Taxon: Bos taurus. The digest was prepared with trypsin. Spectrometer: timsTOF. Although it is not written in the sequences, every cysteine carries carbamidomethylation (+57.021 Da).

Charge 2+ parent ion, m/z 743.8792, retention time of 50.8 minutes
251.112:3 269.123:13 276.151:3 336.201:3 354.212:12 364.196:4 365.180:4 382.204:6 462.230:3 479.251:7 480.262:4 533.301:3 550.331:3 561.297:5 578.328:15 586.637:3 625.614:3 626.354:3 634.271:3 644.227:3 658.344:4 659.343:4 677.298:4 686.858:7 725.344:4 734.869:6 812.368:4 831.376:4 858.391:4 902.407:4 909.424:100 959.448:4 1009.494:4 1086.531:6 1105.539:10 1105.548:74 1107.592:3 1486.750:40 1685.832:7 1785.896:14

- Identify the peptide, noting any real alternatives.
  NGPLPVPSEGSGFTK (0.99)

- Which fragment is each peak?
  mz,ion
251.11,b3-18
269.12,b3
354.21,a4
364.20,b4-18
365.18,b4-17
382.20,b4
462.23,b5-17
550.33,a6
561.30,b6-17
578.33,b6
658.34,y13(2+)
686.86,y14(2+)
725.34,y7
734.87,precursor-18(2+)
812.37,y8
909.42,y9
1105.55,y11
1486.75,precursor

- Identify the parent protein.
  Proteasome adapter and scaffold protein ECM29 (ECPAS, A0A3Q1MHX1), residues 838 to 852.

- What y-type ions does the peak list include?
  y7, y8, y9, y11, y13 and y14.

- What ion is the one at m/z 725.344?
  That's y7 at m/z 725.344, in other words the last 7 residues (EGSGFTK), charge 1+.

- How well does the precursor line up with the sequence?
  The calculated m/z is 743.8805, so the error is -1.7 ppm.